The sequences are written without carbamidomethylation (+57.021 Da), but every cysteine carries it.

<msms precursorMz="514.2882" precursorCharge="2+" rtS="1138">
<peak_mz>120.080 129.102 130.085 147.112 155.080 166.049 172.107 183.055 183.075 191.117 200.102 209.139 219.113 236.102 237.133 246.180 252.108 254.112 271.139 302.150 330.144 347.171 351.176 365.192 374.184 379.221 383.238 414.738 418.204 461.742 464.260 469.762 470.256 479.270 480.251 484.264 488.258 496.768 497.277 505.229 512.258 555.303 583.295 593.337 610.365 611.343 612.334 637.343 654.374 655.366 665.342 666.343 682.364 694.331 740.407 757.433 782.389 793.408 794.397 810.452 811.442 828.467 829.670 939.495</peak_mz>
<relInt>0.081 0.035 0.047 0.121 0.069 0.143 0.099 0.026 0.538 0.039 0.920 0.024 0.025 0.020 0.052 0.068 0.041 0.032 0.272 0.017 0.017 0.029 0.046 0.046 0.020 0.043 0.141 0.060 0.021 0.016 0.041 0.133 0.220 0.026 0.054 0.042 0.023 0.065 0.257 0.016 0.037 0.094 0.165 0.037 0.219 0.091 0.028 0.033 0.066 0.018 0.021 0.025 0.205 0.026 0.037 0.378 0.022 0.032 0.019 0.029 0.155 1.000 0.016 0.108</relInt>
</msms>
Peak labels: immonium F 120.08, y1-H2O 129.10, y1-NH3 130.09, y1 147.11, a2 172.11, b2-NH3 183.08, internal AF-CO 191.12, b2 200.10, internal HV-CO 209.14, internal AF 219.11, internal HV 237.13, y2 246.18, internal NH 252.11, b3-NH3 254.11, b3 271.14, internal QAF 347.17, internal NHV 351.18, internal LNH 365.19, y6++ 379.22, y3 383.24, y7++ 414.74, b4 418.20, internal LNHV 464.26, y8-NH3++ 470.26, y4-H2O 479.27, y4-NH3 480.25, y4 497.28, internal FLNH 512.26, y5-NH3 593.34, y5 610.37, y6-NH3 740.41, y6 757.43, b7 782.39, y7-NH3 811.44, y7 828.47, y8-NH3 939.50
Putative peptide: AQAFLNHVK (confidence 99%)
Calculated monoisotopic mass: 1026.5611 Da; Precursor mass error: +0.8 ppm; Explained intensity: 78%; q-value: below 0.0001; Protein match: Large ribosomal subunit protein uL22 (rpl-17, Q9BL19); Position in protein: 46-54; Measured neutral mass: 1026.562 Da

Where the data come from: Sample: Caenorhabditis elegans. Experimental condition: material: embryos; treatment: heat stress (26 °C); extract: GFP-Trap immunoprecipitation. Enzyme: trypsin. Spectra from Orbitrap Exploris 480, fragmentation method HCD.